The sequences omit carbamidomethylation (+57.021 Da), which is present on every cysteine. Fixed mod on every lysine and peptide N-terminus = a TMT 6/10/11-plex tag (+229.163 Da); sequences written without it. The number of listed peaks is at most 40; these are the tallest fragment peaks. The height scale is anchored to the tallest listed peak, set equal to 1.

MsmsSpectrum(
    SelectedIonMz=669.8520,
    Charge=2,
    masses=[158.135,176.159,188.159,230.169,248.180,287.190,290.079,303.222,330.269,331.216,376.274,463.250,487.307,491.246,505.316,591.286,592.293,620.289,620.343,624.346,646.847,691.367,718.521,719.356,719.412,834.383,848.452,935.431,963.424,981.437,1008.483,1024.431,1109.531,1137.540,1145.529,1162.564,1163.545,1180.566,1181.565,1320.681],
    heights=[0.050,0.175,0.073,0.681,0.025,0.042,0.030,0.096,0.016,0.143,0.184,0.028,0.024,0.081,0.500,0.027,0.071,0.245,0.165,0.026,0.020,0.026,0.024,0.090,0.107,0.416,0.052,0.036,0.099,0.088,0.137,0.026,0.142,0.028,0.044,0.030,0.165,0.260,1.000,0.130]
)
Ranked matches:
1. TCEVDEK: 99%
Theoretical neutral mass: 1337.6903 Da; Error: -0.6 ppm; Matched intensity: 57%; Bond coverage: 6 of 6; Source protein: Uncharacterized protein (NEMVEDRAFT_v1g243450, A7S7W7); Protein positions: 482-488; Neutral mass: 1337.689 Da
Ion assignments:
ion	m/z
y(1)	376.274
y(2)	505.316
y(3)	620.343
y(4)	719.412
y(5)	848.452
y(6)	1008.483
b(1)	331.216
b(2)	491.246
b(3)	620.289
b(4)	719.356
b(5)	834.383
b(6)	963.424
y(2)-H2O	487.307
a(1)	303.222
a(2)	463.250
a(3)	592.293
a(6)	935.431
int. CE	290.079
whole tag	230.169

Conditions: The sample derives from Nematostella vectensis. Experimental condition: material: decellularized mesoglea (extracellular matrix). Digestion was done with trypsin. What were the spectra measured on? Q Exactive.